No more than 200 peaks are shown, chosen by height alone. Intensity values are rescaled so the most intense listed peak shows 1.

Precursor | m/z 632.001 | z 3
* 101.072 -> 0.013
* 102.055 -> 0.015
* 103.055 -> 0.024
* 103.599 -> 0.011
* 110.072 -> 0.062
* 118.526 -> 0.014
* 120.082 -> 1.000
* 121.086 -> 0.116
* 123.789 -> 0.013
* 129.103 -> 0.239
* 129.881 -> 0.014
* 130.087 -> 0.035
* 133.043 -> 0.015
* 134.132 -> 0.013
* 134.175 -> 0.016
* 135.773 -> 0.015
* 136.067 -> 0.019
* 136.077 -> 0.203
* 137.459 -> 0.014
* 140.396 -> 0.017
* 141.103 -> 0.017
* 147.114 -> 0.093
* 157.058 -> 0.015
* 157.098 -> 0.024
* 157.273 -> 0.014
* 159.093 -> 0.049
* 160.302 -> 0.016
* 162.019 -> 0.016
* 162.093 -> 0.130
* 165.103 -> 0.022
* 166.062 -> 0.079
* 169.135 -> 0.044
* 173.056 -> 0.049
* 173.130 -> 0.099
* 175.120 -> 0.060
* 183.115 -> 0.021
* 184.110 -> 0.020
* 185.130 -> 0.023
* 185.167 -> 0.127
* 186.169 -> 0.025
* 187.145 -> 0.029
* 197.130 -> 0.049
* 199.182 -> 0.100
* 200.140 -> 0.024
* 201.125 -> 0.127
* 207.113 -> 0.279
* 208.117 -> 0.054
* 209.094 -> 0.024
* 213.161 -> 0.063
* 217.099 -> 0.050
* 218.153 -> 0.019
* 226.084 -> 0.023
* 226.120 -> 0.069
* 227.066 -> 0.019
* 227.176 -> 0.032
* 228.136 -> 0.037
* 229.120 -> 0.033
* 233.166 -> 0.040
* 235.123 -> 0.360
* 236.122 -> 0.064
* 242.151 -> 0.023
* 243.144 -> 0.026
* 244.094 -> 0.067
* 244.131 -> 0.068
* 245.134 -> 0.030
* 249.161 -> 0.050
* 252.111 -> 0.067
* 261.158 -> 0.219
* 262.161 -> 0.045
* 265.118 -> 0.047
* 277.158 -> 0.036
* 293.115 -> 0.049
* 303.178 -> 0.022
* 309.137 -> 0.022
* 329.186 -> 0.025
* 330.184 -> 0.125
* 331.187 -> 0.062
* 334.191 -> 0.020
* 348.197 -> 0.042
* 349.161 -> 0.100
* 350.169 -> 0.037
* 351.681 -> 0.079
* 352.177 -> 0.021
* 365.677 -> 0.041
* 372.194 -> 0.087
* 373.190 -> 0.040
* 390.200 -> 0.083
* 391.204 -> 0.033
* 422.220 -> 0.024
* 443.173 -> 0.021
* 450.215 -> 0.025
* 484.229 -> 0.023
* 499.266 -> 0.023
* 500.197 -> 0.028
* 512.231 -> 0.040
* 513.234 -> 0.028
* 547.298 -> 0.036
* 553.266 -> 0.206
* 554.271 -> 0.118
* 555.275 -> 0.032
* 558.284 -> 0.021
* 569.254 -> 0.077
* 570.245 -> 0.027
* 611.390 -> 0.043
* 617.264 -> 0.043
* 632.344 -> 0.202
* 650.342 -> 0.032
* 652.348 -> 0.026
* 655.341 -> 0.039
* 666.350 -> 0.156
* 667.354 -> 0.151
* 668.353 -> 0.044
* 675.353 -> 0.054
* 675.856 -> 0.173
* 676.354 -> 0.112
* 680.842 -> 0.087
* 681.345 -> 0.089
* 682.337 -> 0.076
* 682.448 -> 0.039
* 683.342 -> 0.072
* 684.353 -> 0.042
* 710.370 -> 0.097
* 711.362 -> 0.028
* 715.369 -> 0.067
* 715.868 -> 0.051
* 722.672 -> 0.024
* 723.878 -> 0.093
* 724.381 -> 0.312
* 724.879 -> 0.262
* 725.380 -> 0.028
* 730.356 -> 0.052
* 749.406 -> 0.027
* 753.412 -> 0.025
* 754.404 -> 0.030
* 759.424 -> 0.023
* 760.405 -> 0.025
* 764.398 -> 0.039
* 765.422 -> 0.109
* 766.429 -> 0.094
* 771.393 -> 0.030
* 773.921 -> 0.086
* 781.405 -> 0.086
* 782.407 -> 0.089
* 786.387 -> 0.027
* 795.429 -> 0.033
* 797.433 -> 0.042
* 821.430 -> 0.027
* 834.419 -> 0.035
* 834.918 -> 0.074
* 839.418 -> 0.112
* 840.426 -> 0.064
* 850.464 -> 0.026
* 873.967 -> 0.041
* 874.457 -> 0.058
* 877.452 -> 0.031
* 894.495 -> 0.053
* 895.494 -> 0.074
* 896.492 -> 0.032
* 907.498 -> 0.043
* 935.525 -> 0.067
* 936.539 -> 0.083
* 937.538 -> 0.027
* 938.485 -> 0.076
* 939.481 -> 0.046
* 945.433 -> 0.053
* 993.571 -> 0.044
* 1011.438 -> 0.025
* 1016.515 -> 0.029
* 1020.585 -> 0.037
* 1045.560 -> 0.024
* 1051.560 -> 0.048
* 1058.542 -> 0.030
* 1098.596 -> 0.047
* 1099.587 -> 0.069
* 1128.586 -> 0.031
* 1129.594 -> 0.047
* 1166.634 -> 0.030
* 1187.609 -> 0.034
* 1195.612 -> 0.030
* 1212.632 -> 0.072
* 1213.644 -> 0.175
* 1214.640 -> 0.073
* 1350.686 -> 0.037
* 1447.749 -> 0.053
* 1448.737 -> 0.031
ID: FSLVPHN[Deamidated]YGLVLYENK - likely, 70%
Explained peaks: 147.114: y1, 261.158: y2, 390.200: y3, 553.266: y4, 666.350: y5, 765.422: y6, 935.525: y8, 1098.596: y9, 1213.644: y10, 1350.686: y11, 675.856: y11++, 1447.749: y12, 724.381: y12++, 873.967: y15++, 348.197: b3, 1129.594: b10, 874.457: b15++, 129.103: y1-H2O, 130.087: y1-NH3, 244.131: y2-NH3, 372.194: y3-H2O, 1195.612: y10-H2O, 715.369: y12-H2O++, 821.430: y14-H2O++, 217.099: b2-H2O, 330.184: b3-H2O, 207.113: a2, 334.191: int VPH, 102.055: E immonium, 110.072: H immonium, 120.082: F immonium, 136.077: Y immonium, 121.086: F immonium 13C, 208.117: a2 13C, 262.161: y2 13C, 331.187: b3-H2O 13C, 391.204: y3 13C, 554.271: y4 13C, 555.275: y4 13C2, 676.354: y11++ 13C, 715.868: y12-H2O++ 13C, 724.879: y12++ 13C, 725.380: y12++ 13C2, 766.429: y6 13C, 1214.640: y10 13C

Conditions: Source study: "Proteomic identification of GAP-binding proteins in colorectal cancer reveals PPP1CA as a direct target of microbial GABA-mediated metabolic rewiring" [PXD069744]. The sample derives from Homo sapiens. The sample: strain: RKO; material: cell lysate; health: colorectal cancer; treatment: glyceraldehyde 3-phosphate. Enzyme: trypsin. Instrument: Orbitrap Fusion Lumos; fragmentation: HCD.